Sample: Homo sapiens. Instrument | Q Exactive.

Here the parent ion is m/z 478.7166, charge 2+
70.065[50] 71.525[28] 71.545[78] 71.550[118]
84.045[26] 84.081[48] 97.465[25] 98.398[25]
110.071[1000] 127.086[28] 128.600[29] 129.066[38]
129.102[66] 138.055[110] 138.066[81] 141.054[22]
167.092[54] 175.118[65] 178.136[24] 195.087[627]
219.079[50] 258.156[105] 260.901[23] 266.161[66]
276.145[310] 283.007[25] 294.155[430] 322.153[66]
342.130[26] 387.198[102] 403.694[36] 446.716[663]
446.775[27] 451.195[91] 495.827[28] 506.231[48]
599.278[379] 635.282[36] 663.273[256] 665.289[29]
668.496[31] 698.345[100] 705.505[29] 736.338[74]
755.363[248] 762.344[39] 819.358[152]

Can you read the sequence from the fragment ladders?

Precursor m/z = 478.7166, charge = 2+, neutral mass = 955.419 Da.

y ladder from the C-terminus, baseline water + proton = 19.018:
y1 175.118: +156.100 = R
y2 322.153: +147.035 = M(+15.99)
y3 451.195: +129.042 = E
y5 663.273: +212.078 = maybe D + P; order not shown
y6 762.344: +99.071 = V
y7 819.358: +57.014 = G
Between the last y ion and the whole peptide (MH+): 137.07 = H

Here is the b series, read from the N-terminus and starting from a proton (1.007):
b2 195.087: +194.080 = maybe G + H; order not shown
b3 294.155: +99.068 = V
b5 506.231: +212.076 = maybe D + P; order not shown
b6 635.282: +129.051 = E
Mass difference, last b ion to MH+ minus H2O: 303.13 = maybe M(+15.99) + R; order not shown

Together the steps give HGV[212.076]EM(+15.99)R, with each open stretch written as its mass.

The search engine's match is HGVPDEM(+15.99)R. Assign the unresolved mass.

Gap 212.076 -> PD (212.080)
Total: 955.418 Da calculated, 955.419 Da from the precursor.

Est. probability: 99%
Ion assignments:
immonium P	70.065
immonium E-H2O	84.045
immonium H	110.071
a2	167.092
y1	175.118
b2	195.087
y2-CH4SO	258.156
a3	266.161
b3-H2O	276.145
b3	294.155
y2	322.153
internal PDE	342.130
y3-CH4SO	387.198
precursor-CH4SO²⁺	446.716
y3	451.195
b5	506.231
y5-CH4SO	599.278
b6	635.282
y5	663.273
y6-CH4SO	698.345
y7-CH4SO	755.363
y6	762.344
y7	819.358